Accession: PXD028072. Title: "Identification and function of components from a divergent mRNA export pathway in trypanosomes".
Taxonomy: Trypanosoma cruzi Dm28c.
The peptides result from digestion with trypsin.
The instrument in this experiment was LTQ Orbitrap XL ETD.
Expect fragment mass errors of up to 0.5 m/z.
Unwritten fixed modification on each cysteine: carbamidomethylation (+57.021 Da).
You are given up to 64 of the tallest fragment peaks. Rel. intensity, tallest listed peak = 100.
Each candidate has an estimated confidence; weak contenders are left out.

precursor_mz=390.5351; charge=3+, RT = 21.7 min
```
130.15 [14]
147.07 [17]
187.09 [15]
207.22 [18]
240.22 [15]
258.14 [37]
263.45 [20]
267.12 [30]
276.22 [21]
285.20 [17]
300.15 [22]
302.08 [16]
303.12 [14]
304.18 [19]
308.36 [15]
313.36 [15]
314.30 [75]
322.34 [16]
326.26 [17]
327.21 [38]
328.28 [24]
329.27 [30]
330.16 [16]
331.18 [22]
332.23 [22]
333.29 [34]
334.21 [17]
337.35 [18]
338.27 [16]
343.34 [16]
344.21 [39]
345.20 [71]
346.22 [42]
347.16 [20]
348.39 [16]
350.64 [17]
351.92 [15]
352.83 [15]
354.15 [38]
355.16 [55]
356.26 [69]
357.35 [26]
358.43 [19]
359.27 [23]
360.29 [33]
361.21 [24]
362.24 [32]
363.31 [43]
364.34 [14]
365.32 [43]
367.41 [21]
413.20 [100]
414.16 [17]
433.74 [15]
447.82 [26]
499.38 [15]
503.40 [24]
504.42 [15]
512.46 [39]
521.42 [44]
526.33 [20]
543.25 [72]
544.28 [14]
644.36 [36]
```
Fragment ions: 147.07 [y1 +K]; 276.22 [y2 +E]; 413.20 [y3 +H]; 526.33 [y4 +L]; 314.30 [y5²⁺ +T]; 499.38 [y8²⁺ +RVD]; 333.29 [y8³⁺]; 329.27 [b3 +GDR]; 543.25 [b5 +VD]; 644.36 [b6 +T]; 447.82 [b8²⁺ +LH]; 512.46 [b9²⁺ +E]; 414.16 [y3 iso1]; 544.28 [b5 iso1]
Candidate: GDRVDTLHEK 0.99
Mods: none
Matched intensity: 29%
Cleavages seen: 7 of 9
Neutral mass: 1168.583 Da